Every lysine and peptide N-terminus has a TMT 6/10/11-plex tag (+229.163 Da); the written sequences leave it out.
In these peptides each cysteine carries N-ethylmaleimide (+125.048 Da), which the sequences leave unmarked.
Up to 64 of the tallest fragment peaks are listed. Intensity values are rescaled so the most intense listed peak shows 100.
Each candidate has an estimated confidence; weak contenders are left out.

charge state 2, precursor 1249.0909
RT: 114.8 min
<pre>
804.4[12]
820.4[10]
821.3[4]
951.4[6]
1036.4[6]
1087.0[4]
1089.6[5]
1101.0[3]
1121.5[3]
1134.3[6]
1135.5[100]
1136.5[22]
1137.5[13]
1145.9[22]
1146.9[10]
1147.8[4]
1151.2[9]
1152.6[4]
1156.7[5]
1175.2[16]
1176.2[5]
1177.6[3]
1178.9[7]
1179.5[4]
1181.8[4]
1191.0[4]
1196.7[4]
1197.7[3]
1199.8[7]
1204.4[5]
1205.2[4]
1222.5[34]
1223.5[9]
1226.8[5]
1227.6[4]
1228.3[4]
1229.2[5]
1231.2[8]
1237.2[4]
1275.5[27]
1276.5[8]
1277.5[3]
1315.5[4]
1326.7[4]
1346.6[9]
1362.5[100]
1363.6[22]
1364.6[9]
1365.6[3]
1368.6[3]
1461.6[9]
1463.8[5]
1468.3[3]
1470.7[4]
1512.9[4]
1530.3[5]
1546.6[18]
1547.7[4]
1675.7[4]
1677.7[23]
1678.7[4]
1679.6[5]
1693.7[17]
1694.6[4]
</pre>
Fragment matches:
| m/z | ion |
|---|---|
| 804.4 | y7 |
| 951.4 | y8 |
| 1036.4 | b7 |
| 1135.5 | b8 |
| 1136.5 | b8 iso1 |
| 1204.4 | b9-H2O |
| 1205.2 | b9-H2O iso1 |
| 1222.5 | b9 |
| 1223.5 | b9 iso1 |
| 1275.5 | y11 |
| 1276.5 | y11 iso1 |
| 1362.5 | y12 |
| 1363.6 | y12 iso1 |
| 1461.6 | y13 |
| 1546.6 | b12 |
| 1547.7 | b12 iso1 |
| 1675.7 | b13-H2O |
| 1693.7 | b13 |
| 1694.6 | b13 iso1 |
Shortlist:
  STGCDFAVSPNLM[+15.9949]PMQQIST | possible
  STGCDFAVSPNLMPM[+15.9949]QQIST | unlikely
Too few site-determining ions to place the modification firmly.
From protein: Succinyl-CoA:3-ketoacid coenzyme A transferase 1, mitochondrial (Oxct1, Q9D0K2)
Residues: 501-520

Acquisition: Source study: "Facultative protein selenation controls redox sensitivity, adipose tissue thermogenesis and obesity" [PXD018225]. Material from Mus musculus was analysed. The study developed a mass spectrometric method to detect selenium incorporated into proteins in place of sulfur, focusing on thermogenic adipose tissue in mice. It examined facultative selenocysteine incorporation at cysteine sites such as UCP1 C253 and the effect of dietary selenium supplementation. The enzyme used for digestion was trypsin. Acquisition: CID on LTQ Orbitrap Velos. Fragment m/z values are accurate only to about 0.5.